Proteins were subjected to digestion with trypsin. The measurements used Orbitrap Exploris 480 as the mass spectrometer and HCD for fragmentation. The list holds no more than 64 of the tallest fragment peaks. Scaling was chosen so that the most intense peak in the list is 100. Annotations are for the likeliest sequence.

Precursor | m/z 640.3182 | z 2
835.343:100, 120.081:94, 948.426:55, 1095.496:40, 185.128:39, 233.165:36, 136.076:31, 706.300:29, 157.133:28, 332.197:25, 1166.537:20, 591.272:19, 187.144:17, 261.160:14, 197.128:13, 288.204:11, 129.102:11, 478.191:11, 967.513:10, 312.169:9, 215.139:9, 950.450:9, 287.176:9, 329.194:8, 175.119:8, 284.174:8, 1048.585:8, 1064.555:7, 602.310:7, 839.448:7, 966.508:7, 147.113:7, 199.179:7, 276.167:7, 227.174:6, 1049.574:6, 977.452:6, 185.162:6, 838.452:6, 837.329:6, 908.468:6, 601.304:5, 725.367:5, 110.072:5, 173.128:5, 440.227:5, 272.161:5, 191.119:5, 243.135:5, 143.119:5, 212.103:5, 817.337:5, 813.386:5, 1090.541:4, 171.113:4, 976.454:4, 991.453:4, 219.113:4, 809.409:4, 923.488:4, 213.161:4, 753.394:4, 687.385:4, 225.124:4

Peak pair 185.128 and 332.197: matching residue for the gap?
Peak-to-peak difference 147.069; matches phenylalanine (F), residue mass 147.068.

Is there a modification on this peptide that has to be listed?
Yes. Modification entry: methylthio (MMTS) blocking on C8.

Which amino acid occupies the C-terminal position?
Arginine, R.

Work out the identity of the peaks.
175.119 -> y(1), 329.194 -> y(3), 478.191 -> y(4), 591.272 -> y(5), 706.300 -> y(6), 835.343 -> y(7), 948.426 -> y(8), 1095.496 -> y(9), 1166.537 -> y(10), 185.128 -> b(2), 332.197 -> b(3), 312.169 -> y(3)-17, 817.337 -> y(7)-18, 157.133 -> a(2), 191.119 -> internal AF-28, 215.139 -> internal IE-28, 219.113 -> internal AF, 225.124 -> internal IE-18, 233.165 -> internal FI-28, 243.135 -> internal IE, 261.160 -> internal FI, 120.081 -> immonium F

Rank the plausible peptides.
LAFIEDLC(mmts)GPR 99%

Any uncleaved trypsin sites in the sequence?
The peptide contains none.

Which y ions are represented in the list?
y1, y3, y4, y5, y6, y7, y8, y9 and y10.

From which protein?
Extracellular matrix protein 1 (Ecm1, Q62894), residues 488 to 498.